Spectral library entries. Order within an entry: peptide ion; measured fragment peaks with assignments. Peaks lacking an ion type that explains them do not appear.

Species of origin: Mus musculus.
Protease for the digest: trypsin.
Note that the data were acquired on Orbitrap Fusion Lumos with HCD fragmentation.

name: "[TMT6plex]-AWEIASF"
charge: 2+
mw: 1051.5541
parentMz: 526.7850
MZ: [120.081, 159.077, 159.092, 166.086, 230.170, 235.108, 253.119, 273.213, 301.208, 306.145, 459.292, 487.287, 588.335, 616.330, 701.419, 729.414, 772.456, 800.451, 869.472, 887.483]
I: [22, 3, 1, 27, 9, 3, 15, 4, 14, 2, 5, 14, 16, 100, 8, 32, 2, 12, 2, 1]
ion: ["imm(F)", "AS internal", "imm(W)", "y1", "whole tag", "y2-H2O", "y2", "a1", "b1", "y3-H2O", "a2", "b2", "a3", "b3", "a4", "b4", "a5", "b5", "b6-H2O", "b6"]
Reliability: 99%

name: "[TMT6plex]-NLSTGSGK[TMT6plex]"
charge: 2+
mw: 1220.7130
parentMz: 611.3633
MZ: [230.170, 316.218, 344.213, 376.276, 429.302, 433.297, 457.297, 516.335, 520.330, 526.318, 544.330, 577.351, 602.359, 602.851, 617.382, 627.366, 645.377, 678.398, 702.398, 747.419, 761.435, 765.430, 789.431, 846.452, 860.504, 878.514]
I: [100, 17, 73, 76, 30, 19, 35, 5, 14, 4, 34, 43, 18, 32, 8, 4, 14, 35, 10, 6, 8, 76, 11, 8, 3, 38]
ion: ["whole tag", "a1", "b1", "y1", "a2", "y2", "b2", "a3", "y3", "b3-H2O", "b3", "y4", "precursor-H2O^2+", "precursor-NH3^2+", "a4", "b4-H2O", "b4", "y5", "b5", "y6-H2O", "a6", "y6", "b6", "b7", "y7-H2O", "y7"]
Reliability: 99%